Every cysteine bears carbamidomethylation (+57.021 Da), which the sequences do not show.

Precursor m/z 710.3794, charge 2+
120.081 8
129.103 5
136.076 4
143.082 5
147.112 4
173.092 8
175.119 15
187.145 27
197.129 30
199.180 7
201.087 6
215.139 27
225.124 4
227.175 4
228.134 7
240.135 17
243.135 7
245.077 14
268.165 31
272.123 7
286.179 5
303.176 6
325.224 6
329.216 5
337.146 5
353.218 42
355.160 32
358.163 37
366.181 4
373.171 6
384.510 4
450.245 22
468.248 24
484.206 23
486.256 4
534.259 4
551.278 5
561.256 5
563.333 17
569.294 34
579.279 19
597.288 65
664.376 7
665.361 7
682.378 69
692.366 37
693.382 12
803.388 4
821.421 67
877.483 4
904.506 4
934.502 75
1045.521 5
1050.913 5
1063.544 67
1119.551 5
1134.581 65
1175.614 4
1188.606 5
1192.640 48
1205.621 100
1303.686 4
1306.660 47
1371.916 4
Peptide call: ITAAELEELFQR
Confidence in the match: high
Mods: none | Molecular formula: C63H102N16O21 | Calculated monoisotopic mass: 1418.7405 Da | Precursor error: +2.6 ppm | Bonds covered: 11 of 11 | Neutral mass: 1418.744 Da | Residues the ladder does not order: none
Identified fragments:
175.119 → y1
303.176 → y2
450.245 → y3
563.333 → y4
692.366 → y5
821.421 → y6
934.502 → y7
1063.544 → y8
1134.581 → y9
1205.621 → y10
1306.660 → y11
215.139 → b2
286.179 → b3
486.256 → b5
1045.521 → y8-H2O
1188.606 → y10-NH3
197.129 → b2-H2O
268.165 → b3-H2O
468.248 → b5-H2O
187.145 → a2
143.082 → int. AA
173.092 → int. TA
201.087 → int. AE
225.124 → int. EL-H2O
243.135 → int. EL
272.123 → int. AAE
373.171 → int. TAAE
120.081 → imm F

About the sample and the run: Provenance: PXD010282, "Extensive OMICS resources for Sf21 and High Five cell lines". The study covers Spodoptera frugiperda and Trichoplusia ni. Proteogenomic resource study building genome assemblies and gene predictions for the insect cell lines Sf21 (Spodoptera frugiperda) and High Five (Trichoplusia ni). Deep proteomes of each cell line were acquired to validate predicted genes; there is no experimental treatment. Sample details: strain: High Five; material: cells; extract: tryptic peptides, high pH reversed-phase prefractionated; method: MaxQuant Andromeda peak list, HCD FTMS. Digestion enzyme: trypsin. These are deconvoluted peaks, so an ion of higher charge, the precursor included, can appear at its 1+ m/z.